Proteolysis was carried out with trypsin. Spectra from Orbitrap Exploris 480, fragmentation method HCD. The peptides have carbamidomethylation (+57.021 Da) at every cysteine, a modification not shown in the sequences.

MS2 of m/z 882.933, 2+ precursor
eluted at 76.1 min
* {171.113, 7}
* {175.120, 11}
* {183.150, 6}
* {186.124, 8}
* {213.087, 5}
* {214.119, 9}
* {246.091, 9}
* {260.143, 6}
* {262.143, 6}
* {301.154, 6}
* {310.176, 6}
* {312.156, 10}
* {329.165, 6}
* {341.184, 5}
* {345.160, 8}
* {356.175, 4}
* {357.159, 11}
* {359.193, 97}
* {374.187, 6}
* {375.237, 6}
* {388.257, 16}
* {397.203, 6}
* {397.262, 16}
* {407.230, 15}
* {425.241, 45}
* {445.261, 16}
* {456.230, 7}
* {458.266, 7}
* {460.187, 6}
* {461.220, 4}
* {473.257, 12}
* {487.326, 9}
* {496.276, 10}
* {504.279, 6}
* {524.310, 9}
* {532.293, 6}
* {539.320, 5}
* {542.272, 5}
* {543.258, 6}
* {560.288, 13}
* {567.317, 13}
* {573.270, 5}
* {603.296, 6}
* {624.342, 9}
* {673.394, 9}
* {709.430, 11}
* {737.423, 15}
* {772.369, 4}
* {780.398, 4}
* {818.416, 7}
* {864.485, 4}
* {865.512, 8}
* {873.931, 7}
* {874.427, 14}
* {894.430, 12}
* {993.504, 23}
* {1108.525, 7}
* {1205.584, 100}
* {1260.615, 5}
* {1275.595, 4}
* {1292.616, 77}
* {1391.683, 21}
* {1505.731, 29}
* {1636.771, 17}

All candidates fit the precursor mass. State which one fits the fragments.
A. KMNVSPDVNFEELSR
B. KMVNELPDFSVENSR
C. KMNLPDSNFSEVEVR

A
Matched ions (b and y): 18 for A, 7 for B and 6 for C.

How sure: very strong
Marked peaks:
1205.584  y10
1292.616  y11
1505.731  y13
993.504  y8
1391.683  y12
1636.771  y14
445.261  a4
874.427  precursor-NH3 2+
560.288  b5
473.257  b4
894.430  y7
175.120  y1
357.159  b3-NH3
312.156  internal PDV
214.119  internal NV
246.091  internal MN
345.160  internal MNV
186.124  internal NV-CO
1108.525  y9
456.230  b4-NH3
873.931  precursor-H2O 2+
374.187  b3
532.293  a5
260.143  b2
504.279  y4
375.237  y3
603.296  y10 2+
301.154  internal NVS
543.258  b5-NH3
213.087  internal PD
573.270  internal PDVNF
542.272  b5-H2O
772.369  b7
780.398  y6
1275.595  y11-NH3
356.175  b3-H2O